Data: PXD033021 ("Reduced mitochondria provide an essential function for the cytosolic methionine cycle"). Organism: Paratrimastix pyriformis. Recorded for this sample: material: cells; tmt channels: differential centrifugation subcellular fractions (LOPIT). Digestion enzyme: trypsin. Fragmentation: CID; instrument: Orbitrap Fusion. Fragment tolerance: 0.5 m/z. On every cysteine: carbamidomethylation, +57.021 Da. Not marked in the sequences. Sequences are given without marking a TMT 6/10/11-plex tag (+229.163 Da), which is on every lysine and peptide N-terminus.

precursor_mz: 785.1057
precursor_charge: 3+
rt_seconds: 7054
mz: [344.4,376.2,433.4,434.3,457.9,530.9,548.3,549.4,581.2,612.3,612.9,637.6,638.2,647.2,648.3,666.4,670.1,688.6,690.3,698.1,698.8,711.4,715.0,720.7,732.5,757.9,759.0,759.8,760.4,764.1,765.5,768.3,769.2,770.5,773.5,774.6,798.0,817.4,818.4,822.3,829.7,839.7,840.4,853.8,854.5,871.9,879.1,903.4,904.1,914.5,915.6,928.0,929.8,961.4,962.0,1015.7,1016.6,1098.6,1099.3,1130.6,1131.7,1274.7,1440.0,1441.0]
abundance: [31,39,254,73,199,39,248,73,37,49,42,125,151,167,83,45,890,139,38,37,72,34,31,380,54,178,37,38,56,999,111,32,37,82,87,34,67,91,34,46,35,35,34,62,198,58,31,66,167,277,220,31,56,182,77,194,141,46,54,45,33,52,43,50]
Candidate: RFPM(+15.99)VTFVDTPGLVDGK (prob. 99%)
Mods: oxidation on M4
Elemental formula: C102[13C]8H175N23[15N]2O29S
Calculated mass: 2352.2917 Da
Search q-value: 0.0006
Protein match: G domain-containing protein (PAPYR_382, A0ABQ8UYD6)
Protein positions: 200-216
Neutral mass: 2352.295 Da
What each peak is: 376.2 y1, 433.4 y2, 434.3 y2 iso1, 457.9 y7++, 548.3 y3, 549.4 y3 iso1, 647.2 y4, 648.3 y4 iso1, 670.1 b9++, 688.6 y11++, 720.7 b10++, 817.4 y6, 818.4 y6 iso1, 903.4 b14++, 914.5 y7, 961.4 b15++, 1015.7 y8, 1016.6 y8 iso1, 1130.6 y9, 1131.7 y9 iso1